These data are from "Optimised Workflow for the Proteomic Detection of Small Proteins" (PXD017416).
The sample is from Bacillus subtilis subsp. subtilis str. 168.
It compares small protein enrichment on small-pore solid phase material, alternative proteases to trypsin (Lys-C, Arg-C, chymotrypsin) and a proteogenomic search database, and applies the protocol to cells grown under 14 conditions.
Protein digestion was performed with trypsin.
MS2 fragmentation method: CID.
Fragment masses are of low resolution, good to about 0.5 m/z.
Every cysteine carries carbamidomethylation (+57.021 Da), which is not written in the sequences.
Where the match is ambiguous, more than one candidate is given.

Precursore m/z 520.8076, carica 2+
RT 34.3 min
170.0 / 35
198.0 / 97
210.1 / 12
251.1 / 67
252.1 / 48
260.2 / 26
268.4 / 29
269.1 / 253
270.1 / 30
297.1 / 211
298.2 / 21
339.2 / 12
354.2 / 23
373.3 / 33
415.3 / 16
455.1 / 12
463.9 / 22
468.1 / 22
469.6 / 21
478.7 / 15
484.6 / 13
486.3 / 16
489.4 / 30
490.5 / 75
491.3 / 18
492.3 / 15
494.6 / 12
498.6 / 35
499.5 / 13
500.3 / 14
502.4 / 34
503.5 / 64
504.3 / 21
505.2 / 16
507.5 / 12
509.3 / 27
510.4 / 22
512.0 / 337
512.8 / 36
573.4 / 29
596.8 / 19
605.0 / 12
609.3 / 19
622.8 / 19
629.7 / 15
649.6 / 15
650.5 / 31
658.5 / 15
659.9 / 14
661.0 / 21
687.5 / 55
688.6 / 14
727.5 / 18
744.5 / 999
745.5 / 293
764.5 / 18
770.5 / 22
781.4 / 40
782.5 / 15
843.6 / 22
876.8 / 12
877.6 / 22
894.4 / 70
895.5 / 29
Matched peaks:
260.2 y2 +IK
373.3 y3 +L
573.4 y5 +SI
687.5 y6 +N
744.5 y7 +G
843.6 y8 +V
198.0 b2 +[Delta:H(2)C(2)]-NG
297.1 b3 +V
354.2 b4 +G
468.1 b5 +N
781.4 b8 +SIL
894.4 b9 +I
877.6 b9-NH3
170.0 a2
269.1 a3
512.0 p-H2O++
688.6 y6 iso1
745.5 y7 iso1
782.5 b8 iso1
895.5 b9 iso1
Assignment: [Delta:H(2)C(2)]-NGVGNSILIK
P(correct): 85%
Runners-up: other (15%)
Calculated monoisotopic mass: 1039.6026 Da
Mass error: -1.9 ppm
Bonds covered: 7 of 9
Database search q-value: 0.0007
Neutral mass: 1039.601 Da
Order not fixed by the main ion series: N1-G2, S6-I7